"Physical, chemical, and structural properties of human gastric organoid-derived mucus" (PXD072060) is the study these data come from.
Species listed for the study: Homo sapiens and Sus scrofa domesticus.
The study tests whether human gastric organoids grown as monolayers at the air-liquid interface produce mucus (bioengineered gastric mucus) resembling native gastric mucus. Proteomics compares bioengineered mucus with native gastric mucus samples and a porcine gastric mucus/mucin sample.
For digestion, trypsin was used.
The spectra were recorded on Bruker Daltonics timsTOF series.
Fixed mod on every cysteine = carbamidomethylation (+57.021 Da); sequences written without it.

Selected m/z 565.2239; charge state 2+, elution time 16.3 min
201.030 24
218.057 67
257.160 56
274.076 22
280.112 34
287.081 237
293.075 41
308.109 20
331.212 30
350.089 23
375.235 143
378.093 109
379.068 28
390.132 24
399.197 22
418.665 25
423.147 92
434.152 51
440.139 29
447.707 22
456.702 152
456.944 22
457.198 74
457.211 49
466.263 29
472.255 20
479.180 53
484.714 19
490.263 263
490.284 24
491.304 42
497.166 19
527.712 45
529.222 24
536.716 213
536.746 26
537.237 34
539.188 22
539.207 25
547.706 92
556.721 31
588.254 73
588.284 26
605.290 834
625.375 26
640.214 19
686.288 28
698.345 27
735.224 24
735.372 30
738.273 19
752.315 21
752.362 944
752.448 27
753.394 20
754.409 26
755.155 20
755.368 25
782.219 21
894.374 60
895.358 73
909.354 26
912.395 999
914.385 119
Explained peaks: 218.057 = b2, 257.160 = y2-NH3, 280.112 = CF-CO internal, 308.109 = CF internal, 350.089 = a3, 375.235 = y3, 378.093 = b3, 456.702 = y7^2+, 472.255 = y4-H2O, 479.180 = FDDT internal, 490.263 = y4, 527.712 = y8-H2O^2+, 536.716 = y8^2+, 556.721 = precursor-NH3^2+, 588.254 = y5-NH3, 605.290 = y5, 752.362 = y6, 894.374 = y7-H2O, 895.358 = y7-NH3, 912.395 = y7
Candidates, best first:
1) GCCFDDTVR	confident
PTMs: only the fixed ones
Chemical formula: C44H68N14O17S2
Theoretical neutral mass: 1128.4328 Da
Bonds covered: 6 of 8
Protein's organism: Homo sapiens
Residues the ladder does not order: T7-R9